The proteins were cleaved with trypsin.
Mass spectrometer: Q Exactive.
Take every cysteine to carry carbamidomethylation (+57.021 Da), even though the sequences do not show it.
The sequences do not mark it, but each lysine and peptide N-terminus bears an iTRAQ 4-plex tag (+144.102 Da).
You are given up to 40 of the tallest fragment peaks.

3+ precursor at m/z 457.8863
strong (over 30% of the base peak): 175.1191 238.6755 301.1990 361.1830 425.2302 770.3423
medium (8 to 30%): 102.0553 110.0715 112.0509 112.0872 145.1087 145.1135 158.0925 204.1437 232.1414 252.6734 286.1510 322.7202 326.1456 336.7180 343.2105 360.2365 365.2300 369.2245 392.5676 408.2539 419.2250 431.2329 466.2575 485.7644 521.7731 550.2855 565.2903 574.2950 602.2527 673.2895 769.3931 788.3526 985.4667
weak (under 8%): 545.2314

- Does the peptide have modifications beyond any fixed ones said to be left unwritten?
  Yes. Modification list: phosphorylation on S6.

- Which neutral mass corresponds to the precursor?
  The value is 1370.637 Da, the product of (m/z − 1.00728) and 3.

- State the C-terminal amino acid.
  Arginine (R)

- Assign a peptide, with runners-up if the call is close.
  SKPAGS(+79.97)DGER - 99%

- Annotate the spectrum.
  immonium E (102.0553) | immonium R-NH3 (112.0872) | cleaved tag (145.1087) | y1-NH3 (158.0925) | y1 (175.1191) | a1 (204.1437) | b1 (232.1414) | b2 2+ (252.6734) | y2-H2O (286.1510) | b3 2+ (301.1990) | b4 2+ (336.7180) | y3 (361.1830) | b5 2+ (365.2300) | p-H3PO4 3+ (425.2302) | b8-H3PO4 2+ (485.7644) | y9-H3PO4 2+ (521.7731) | y5-H3PO4 (545.2314) | b9-H3PO4 2+ (550.2855) | y6-H3PO4 (602.2527) | y7-H3PO4 (673.2895) | y8-H3PO4 (770.3423)

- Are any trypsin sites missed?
  It has none.

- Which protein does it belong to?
  Heterogeneous nuclear ribonucleoprotein U-like protein 2 (Hnrnpul2, Q00PI9), residues 186 to 195.

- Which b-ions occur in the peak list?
  b1, b2, b3, b4 and b5.